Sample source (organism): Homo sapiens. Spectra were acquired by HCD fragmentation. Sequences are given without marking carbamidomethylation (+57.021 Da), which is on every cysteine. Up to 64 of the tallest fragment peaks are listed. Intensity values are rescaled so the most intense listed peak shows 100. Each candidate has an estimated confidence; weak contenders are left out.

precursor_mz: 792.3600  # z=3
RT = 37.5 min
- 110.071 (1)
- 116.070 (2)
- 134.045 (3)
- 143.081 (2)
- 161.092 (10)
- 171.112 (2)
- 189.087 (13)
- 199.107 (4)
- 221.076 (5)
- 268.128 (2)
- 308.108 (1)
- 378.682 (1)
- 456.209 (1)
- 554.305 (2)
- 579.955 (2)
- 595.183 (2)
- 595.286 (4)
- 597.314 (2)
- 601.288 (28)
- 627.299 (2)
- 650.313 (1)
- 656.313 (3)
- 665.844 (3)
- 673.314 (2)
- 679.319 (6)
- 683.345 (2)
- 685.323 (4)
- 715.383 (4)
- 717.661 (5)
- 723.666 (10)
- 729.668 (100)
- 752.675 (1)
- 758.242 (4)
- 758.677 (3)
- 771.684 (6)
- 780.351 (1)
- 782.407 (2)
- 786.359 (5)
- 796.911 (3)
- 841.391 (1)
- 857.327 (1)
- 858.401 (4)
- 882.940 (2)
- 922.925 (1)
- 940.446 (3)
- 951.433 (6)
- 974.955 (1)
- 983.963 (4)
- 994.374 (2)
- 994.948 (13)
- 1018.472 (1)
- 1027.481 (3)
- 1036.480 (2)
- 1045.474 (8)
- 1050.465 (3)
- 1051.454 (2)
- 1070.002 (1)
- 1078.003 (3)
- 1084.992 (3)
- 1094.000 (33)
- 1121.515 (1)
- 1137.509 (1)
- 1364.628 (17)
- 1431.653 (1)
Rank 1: TSPTSGEGARPGGIIHVYGDDSSD
Chance of being right: 99%
Modified residues: none | Elemental formula: C98H151N29O40 | Monoisotopic mass: 2374.0673 Da | Precursor error: -3.8 ppm | Bond coverage: 13 of 23 | Protein match: C-Jun-amino-terminal kinase-interacting protein 3 (MAPK8IP3, Q9UPT6) | Position in protein: 1190-1213 | Observed mass: 2374.058 Da | Stretches of unproven order: G8-I15, H16-V17, G19-D21
What each peak is: Imm-H at 110.071; y1 at 134.045; a2 at 161.092; b2 at 189.087; y2 at 221.076; b3-18 at 268.128; y3 at 308.108; b5-18 at 456.209; y6 at 595.183; y22(3+) at 729.668; y7 at 758.242; y23(3+) at 758.677; precursor-18(3+) at 786.359; y17(2+) at 858.401; y18(2+) at 922.925; y19(2+) at 951.433; y9 at 994.374; y20(2+) at 994.948; y21(2+) at 1045.474; b22(2+) at 1078.003; y22-18(2+) at 1084.992; y22(2+) at 1094.000; b23(2+) at 1121.515; y23(2+) at 1137.509